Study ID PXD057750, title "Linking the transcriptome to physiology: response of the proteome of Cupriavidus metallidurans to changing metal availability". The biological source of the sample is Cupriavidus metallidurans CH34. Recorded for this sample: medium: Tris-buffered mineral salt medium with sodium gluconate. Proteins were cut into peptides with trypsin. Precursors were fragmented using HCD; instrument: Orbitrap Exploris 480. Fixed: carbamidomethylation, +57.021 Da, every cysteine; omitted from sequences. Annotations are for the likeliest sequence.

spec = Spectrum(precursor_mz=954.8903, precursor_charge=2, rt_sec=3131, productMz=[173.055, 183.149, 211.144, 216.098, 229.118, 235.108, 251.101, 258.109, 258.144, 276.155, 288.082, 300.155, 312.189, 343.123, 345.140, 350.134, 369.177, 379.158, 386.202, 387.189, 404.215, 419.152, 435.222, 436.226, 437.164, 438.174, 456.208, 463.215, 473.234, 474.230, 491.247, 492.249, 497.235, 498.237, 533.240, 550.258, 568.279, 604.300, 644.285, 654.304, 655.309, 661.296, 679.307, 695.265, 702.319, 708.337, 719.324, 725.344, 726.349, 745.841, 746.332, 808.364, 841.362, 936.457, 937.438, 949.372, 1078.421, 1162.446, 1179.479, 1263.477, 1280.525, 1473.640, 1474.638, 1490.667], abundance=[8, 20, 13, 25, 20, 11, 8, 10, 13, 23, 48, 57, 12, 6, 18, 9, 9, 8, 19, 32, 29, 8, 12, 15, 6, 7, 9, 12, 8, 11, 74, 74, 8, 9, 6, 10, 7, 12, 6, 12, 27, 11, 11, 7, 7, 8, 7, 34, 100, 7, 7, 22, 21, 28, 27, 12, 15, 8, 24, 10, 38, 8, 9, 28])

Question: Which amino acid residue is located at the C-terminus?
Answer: Asparagine, written N.

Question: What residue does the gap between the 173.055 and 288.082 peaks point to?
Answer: Between the peaks lies a gap of 115.027, matching aspartate (D), for which the residue mass is 115.027.

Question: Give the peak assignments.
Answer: 173.055: b2, 288.082: b3, 604.300: y5, 702.319: y6-NH3, 719.324: y6, 745.841: y13++, 949.372: y8, 1078.421: y9, 1162.446: y10-NH3, 1179.479: y10, 1263.477: y11-NH3, 1280.525: y11, 1473.640: y13-NH3, 1474.638: y13-NH3 isotope, 1490.667: y13

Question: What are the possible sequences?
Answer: DGDMPLTTEDDDERVSN
Confidence: near certain

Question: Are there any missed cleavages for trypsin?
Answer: 1 in total, after R14.

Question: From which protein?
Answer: Transcriptional regulator (ScpB/YpuH-like) (Rmet_2035, Q1LLR2), residues 286 to 302.

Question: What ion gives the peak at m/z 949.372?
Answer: Identity of m/z 949.372: y8 - the last 8 residues (DDDERVSN), charge 1+.